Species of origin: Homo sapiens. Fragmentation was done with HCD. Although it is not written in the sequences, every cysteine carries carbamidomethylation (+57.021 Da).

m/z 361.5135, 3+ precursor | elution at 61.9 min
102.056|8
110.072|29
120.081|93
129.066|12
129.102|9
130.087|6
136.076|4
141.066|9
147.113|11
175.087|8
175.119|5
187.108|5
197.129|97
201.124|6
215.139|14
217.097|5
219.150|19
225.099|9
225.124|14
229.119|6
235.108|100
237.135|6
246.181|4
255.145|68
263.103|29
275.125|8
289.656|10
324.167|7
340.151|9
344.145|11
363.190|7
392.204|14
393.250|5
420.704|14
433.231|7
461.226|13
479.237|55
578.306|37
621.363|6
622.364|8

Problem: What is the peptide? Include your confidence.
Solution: ELDFVSHHV (confidence 99%)

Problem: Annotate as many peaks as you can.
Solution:
a1+ 102.056
imm(H) 110.072
imm(F) 120.081
internal VS 187.108
internal LD-CO 201.124
a2+ 215.139
internal SH 225.099
b2-H2O+ 225.124
internal LD 229.119
internal DF-CO 235.108
y2-H2O+ 237.135
y2+ 255.145
internal DF 263.103
internal HH 275.125
y5++ 289.656
internal VSH 324.167
b3-H2O+ 340.151
y6++ 363.190
y3+ 392.204
y7++ 420.704
y4-H2O+ 461.226
y4+ 479.237
y5+ 578.306

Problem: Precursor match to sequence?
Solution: A theoretical m/z of 361.5137 puts the error at -0.5 ppm.

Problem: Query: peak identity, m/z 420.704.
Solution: The ion at m/z 420.704 is y7++, corresponding to the last 7 residues (DFVSHHV), charge 2+.